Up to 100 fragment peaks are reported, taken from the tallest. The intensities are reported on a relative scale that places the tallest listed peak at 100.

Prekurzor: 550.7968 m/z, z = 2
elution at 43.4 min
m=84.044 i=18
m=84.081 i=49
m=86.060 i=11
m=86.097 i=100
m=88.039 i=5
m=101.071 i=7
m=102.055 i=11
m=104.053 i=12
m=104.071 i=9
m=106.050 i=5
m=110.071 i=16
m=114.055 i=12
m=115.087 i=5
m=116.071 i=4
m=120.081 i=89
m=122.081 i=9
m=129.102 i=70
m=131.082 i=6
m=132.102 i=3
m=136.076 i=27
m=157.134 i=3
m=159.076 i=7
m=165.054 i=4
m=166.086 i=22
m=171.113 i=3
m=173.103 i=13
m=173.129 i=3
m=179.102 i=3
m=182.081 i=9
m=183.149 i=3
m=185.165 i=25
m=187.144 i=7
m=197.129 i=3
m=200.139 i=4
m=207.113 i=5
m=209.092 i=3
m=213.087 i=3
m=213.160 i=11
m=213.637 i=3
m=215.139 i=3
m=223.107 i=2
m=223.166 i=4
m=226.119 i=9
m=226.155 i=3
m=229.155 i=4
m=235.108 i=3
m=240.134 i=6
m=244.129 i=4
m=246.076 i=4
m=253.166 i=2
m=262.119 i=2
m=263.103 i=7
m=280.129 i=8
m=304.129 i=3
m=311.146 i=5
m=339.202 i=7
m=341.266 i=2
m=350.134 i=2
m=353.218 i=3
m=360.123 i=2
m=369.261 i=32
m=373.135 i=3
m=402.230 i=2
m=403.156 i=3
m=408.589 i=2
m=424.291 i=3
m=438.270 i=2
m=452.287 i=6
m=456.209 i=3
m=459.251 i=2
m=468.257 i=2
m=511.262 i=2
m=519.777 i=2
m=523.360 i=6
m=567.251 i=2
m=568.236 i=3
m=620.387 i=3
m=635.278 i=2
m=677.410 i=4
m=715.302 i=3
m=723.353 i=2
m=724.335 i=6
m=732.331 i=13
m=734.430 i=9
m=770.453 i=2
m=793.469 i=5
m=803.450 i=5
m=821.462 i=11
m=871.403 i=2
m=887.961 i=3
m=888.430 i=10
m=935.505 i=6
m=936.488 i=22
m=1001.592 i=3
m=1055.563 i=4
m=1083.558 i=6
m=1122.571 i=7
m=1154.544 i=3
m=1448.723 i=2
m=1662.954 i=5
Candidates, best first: {"VLRPPGGGSNF": "firm, 99%"}
Bond coverage: 8 of 10; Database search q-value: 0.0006; Source protein: Jupiter microtubule associated homolog 1 (JPT1, Q9UK76); Location: 20-30; Taxon: Homo sapiens; Measured neutral mass: 1099.579 Da
Peaks accounted for: {"166.086": "y1", "280.129": "y2", "635.278": "y7", "732.331": "y8", "888.430": "y9", "213.160": "b2", "369.261": "b3", "620.387": "b6", "677.410": "b7", "734.430": "b8", "821.462": "b9", "935.505": "b10", "468.257": "b10^2", "262.119": "y2-H2O", "263.103": "y2-NH3", "350.134": "y3-NH3", "715.302": "y8-NH3", "871.403": "y9-NH3", "803.450": "b9-H2O", "402.230": "b9-H2O^2", "459.251": "b10-H2O^2", "185.165": "a2", "341.266": "a3", "793.469": "a9", "86.097": "imm(L/I)", "120.081": "imm(F)"}

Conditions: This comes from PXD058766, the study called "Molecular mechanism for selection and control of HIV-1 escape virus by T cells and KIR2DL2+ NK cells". The study covers Homo sapiens and Human immunodeficiency virus 1. Sample conditions: strain: CD4.221-C*12:02; material: B lymphoblastoid cells; treatment: HIV-1 NL4-3 PolV472A infection; genotype: virus Pol V472A mutant; time: 3 days post infection; extract: HLA class I peptides (W6/32 immunoprecipitation); fraction: odd fraction pool. Measurement was carried out with no protease digestion. Measured on Q Exactive HF.